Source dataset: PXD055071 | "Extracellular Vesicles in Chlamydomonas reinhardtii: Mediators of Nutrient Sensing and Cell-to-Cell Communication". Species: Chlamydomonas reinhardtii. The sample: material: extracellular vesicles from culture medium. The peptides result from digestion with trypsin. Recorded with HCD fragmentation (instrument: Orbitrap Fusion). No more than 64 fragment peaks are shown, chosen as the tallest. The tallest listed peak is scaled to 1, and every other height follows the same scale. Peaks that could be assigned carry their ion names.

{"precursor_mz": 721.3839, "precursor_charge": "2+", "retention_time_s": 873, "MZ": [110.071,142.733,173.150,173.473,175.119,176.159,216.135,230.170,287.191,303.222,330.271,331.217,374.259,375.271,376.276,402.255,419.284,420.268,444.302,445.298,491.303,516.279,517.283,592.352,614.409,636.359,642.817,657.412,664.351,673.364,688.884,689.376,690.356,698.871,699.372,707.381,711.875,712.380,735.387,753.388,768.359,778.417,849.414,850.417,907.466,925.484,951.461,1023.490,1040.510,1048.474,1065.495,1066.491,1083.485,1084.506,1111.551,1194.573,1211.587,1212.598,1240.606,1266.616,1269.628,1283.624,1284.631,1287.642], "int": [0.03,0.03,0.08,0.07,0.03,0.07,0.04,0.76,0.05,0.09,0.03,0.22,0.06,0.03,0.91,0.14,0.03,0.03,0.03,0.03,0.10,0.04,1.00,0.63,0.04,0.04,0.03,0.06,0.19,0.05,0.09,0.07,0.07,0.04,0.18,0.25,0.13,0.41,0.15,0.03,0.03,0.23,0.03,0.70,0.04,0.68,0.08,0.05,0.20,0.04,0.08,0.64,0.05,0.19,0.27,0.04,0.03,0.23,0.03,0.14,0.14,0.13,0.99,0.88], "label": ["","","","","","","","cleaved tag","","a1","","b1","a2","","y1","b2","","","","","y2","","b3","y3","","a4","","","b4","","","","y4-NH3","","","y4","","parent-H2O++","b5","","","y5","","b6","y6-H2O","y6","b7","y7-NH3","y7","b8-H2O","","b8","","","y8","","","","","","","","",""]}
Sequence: [TMT6plex]-TADFADTDK[TMT6plex]
Assignment confidence: 0.99
Close rivals: nothing close
Modifications: a TMT 6/10/11-plex tag on the N-terminus and a TMT 6/10/11-plex tag on K9
Chemical formula: C57[13C]8H102N12[15N]2O22
Calculated monoisotopic mass: 1440.7502 Da
Cleavages seen: 8 of 8
Source protein: Crossover junction endonuclease MUS81-like HHH domain-containing protein (CHLRE_09g388726v5, A0A2K3DDZ0)
Measured neutral mass: 1440.753 Da
Residues whose order the peaks leave open: none